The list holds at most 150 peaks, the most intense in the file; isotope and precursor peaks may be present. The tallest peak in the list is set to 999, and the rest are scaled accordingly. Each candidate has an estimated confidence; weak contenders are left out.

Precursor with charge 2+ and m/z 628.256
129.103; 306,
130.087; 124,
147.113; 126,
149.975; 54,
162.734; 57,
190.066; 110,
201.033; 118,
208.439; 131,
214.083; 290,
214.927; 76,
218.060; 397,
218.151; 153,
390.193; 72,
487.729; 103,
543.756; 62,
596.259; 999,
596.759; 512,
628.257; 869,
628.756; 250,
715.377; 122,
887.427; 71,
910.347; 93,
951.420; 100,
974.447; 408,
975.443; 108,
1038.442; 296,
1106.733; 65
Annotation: y1-H2O (129.103), y1-NH3 (130.087), y1 (147.113), a2 (190.066), b2 (218.060), y2 (218.151), y6^2 (390.193), p-CH4SO^2 (596.259), p-CH4SO^2 M+1 (596.759), p^2 (628.257), p^2 M+1 (628.756), y6-CH4SO (715.377), y8-CH4SO (887.427), y8 (951.420), y9 (1038.442)
Candidate: GC[+57.0215]SGDEREM[+15.9949]AK
Match confidence: 99%
Modified residues: carbamidomethylation on C2 and oxidation on M9
Chemical formula: C46H78N16O21S2
Share of listed intensity explained: 74%
Bonds covered: 5 of 10
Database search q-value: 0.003
Neutral mass: 1254.497 Da
Stretches of unproven order: G1-C2, G4-D5, E6-M9

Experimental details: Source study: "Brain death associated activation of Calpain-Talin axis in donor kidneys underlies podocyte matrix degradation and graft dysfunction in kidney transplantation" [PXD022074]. Organism of origin: Homo sapiens. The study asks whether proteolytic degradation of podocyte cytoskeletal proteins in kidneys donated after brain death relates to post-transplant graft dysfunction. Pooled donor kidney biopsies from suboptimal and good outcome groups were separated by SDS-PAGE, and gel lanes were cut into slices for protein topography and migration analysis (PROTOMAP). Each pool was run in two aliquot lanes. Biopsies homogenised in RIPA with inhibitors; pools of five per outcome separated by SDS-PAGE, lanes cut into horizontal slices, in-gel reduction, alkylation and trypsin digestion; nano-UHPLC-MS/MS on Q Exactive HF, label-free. Sample conditions: run type: fraction series; material: kidney cortex biopsy, pooled; fraction: gel slice 08. Cleaved with trypsin. Spectrometer: Q Exactive HF.